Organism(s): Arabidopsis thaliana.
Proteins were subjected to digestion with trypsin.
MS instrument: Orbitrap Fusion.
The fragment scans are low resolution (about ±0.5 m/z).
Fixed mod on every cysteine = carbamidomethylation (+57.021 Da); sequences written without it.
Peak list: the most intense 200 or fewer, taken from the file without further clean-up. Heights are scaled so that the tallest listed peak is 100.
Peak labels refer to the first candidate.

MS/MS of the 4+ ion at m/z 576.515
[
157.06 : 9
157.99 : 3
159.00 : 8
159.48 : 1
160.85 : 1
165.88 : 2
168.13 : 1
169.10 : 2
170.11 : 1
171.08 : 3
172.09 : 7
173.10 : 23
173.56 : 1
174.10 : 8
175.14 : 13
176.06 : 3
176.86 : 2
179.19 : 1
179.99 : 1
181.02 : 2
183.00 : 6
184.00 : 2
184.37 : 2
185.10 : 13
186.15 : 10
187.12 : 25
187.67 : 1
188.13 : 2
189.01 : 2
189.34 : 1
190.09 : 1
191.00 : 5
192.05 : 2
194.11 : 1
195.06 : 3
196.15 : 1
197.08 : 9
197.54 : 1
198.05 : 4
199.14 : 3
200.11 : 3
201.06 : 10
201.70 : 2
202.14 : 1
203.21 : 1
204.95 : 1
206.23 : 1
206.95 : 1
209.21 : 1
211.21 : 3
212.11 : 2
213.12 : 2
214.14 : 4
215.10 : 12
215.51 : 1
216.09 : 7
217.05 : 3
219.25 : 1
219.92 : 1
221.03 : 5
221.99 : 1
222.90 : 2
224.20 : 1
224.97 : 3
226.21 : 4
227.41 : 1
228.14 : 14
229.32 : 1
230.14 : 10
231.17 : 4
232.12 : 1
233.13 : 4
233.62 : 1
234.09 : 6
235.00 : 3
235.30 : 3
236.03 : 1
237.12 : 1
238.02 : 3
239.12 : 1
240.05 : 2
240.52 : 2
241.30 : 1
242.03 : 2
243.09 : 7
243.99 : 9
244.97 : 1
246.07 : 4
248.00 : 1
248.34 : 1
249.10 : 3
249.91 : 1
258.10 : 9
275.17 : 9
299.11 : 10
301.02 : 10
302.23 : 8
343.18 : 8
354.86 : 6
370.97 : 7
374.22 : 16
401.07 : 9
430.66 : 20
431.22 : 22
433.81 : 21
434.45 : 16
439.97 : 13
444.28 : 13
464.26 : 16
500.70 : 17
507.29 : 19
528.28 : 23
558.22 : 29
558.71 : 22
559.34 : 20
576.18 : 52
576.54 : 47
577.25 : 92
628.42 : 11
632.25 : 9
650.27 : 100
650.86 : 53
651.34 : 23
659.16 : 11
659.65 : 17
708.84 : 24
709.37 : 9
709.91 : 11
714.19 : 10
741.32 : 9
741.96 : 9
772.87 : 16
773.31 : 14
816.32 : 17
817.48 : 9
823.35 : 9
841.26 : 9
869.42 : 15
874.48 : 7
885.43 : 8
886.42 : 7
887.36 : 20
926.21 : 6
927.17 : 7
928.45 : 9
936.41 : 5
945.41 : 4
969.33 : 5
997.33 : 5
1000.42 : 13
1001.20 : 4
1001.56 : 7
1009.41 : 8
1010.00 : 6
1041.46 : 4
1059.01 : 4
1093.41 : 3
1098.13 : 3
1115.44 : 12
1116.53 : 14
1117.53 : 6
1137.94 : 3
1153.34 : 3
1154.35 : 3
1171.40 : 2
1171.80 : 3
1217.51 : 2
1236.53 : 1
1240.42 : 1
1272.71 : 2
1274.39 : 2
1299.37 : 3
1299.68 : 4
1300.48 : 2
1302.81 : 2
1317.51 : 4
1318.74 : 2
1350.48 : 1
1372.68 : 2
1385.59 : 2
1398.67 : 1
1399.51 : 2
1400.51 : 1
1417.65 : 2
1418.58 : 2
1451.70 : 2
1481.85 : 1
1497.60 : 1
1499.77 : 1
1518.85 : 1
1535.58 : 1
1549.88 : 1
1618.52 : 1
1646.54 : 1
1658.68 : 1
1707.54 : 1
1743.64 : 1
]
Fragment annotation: 275.17 (y2), 374.22 (y3), 741.32 (y6), 885.43 (y8), 1000.42 (y9), 500.70 (y9++), 1115.44 (y10), 558.22 (y10++), 1317.51 (y11), 659.65 (y11++), 439.97 (y11+++), 708.84 (y12++), 823.35 (y15++), 1009.41 (y19++), 215.10 (b2), 816.32 (b9), 887.36 (b10), 1418.58 (b14), 650.27 (y11-H2O++), 197.08 (b2-H2O), 869.42 (b10-H2O), 187.12 (a2), 258.10 (a3 or y2-NH3), 444.28 (a5 or b10++), 772.87 (y14++ or b16-H2O++), 817.48 (b9 M+1)
Top hit: LTAEGGETGAVW[Oxidation]DDGSHDDVKK (90%)
Mods: oxidation on W12; Bonds covered: 12 of 21; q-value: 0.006; Residues the ladder does not order: L1-T2, E4-E7, T8-G9, G15-S16, H17-D19